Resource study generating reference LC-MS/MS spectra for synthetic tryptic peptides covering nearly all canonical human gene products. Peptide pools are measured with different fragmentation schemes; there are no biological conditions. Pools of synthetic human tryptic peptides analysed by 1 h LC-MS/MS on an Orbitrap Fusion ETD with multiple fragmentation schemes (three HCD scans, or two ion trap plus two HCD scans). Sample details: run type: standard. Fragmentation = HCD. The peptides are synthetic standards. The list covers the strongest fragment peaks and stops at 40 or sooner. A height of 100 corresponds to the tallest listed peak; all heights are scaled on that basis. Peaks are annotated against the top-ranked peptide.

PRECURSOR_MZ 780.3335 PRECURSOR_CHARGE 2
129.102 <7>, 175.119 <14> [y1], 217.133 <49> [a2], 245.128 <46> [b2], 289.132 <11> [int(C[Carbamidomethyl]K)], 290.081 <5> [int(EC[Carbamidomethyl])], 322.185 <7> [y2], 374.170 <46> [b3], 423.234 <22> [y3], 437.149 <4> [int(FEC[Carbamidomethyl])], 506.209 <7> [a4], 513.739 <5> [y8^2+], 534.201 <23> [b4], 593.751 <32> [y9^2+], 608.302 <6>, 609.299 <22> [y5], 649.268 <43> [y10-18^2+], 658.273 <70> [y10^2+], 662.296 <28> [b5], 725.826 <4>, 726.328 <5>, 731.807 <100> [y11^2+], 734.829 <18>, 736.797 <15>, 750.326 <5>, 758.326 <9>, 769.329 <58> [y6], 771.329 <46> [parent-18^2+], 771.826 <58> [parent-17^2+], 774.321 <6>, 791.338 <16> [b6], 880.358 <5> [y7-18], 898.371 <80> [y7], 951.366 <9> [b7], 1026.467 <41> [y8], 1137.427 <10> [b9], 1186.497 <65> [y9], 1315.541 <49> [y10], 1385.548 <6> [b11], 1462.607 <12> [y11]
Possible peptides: {"PFEC[Carbamidomethyl]KEC[Carbamidomethyl]GETFR": "near certain, 99%"}
Modifications: carbamidomethylation on C4 and carbamidomethylation on C7
Monoisotopic mass: 1558.6544 Da
Bonds covered: 10 of 11
Order taken from the database: G8-E9